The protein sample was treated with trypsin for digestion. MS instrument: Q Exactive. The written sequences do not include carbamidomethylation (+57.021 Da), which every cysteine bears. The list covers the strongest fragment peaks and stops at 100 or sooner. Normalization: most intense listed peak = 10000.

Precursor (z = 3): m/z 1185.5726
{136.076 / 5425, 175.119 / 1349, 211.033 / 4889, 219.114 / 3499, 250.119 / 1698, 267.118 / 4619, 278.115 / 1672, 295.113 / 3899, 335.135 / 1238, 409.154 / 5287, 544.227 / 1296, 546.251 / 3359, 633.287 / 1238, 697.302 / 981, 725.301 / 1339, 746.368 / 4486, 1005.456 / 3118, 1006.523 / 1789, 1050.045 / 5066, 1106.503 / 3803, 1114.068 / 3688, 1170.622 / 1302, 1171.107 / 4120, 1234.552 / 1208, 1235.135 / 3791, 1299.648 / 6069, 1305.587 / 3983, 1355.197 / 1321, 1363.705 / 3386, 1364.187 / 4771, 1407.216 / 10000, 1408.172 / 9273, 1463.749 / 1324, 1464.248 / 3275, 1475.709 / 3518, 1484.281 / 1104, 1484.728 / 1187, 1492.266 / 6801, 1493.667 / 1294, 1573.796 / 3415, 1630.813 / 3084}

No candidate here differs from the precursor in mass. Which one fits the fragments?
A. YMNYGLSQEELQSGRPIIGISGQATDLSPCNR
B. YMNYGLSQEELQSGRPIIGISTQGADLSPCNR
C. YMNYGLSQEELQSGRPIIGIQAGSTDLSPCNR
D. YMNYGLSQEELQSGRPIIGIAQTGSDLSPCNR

Candidate D. Matched b and y ions per candidate: 20 for A, 20 for B, 21 for C and 23 for D.

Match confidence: very strong, 99%
Peak annotations: y1 at 175.119, y4 at 546.251, y5 at 633.287, y6 at 746.368, y9 at 1005.456, y10 at 1106.503, y11 at 1234.552, y12 at 1305.587, y14 at 1475.709, y19^2 at 1006.523, y20^2 at 1050.045, y21^2 at 1114.068, y22^2 at 1170.622, y23^2 at 1235.135, y24^2 at 1299.648, y25^2 at 1363.705, y26^2 at 1407.216, y27^2 at 1463.749, y28^2 at 1492.266, y29^2 at 1573.796, y30^2 at 1630.813, b2 at 295.113, b3 at 409.154, y25-NH3^2 at 1355.197, b6-NH3 at 725.301, a2 at 267.118, internal NY-CO at 250.119, internal NY at 278.115, internal NYG at 335.135, immonium Y at 136.076, y27^2 13C at 1464.248